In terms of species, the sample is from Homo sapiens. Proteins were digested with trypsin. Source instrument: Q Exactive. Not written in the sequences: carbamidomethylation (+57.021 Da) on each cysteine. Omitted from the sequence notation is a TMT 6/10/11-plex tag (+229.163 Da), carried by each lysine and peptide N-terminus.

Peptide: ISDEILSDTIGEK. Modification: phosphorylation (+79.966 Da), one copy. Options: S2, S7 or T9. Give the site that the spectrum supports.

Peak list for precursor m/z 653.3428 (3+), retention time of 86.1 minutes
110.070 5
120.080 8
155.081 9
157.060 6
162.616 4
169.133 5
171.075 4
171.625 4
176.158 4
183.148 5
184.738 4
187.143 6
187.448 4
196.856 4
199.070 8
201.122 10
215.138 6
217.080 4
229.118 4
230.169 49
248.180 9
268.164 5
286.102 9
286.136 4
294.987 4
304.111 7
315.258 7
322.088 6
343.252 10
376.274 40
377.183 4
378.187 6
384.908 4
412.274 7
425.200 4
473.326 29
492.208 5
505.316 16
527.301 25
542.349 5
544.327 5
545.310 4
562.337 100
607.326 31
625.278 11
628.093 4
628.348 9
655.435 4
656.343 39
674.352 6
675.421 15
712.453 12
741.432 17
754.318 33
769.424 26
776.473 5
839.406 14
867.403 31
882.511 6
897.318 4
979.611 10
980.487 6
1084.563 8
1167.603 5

The modification is placed on S2, which gives IS(ph)DEILSDTIGEK. The assignment to S2 agrees with b3 at 625.278, b4 at 754.318 and b5 at 867.403, while the assignment to S7 does not. b3 at 625.278, b4 at 754.318 and b5 at 867.403 can be explained by S2 but not by T9.

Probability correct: 99%
Marked peaks: {"376.274": "y1", "505.316": "y2", "562.337": "y3", "675.421": "y4", "776.473": "y5", "343.252": "b1", "625.278": "b3", "754.318": "b4", "867.403": "b5", "980.487": "b6", "544.327": "y3-H2O", "545.310": "y3-NH3", "412.274": "b2-H3PO4", "527.301": "b3-H3PO4", "656.343": "b4-H3PO4", "769.424": "b5-H3PO4", "882.511": "b6-H3PO4", "1084.563": "b8-H3PO4", "315.258": "a1", "839.406": "a5", "187.143": "internal TI-CO", "199.070": "internal DT-H2O", "201.122": "internal LS", "215.138": "internal TI", "217.080": "internal DT", "286.102": "internal SDT-H2O", "304.111": "internal SDT", "230.169": "tag ion"}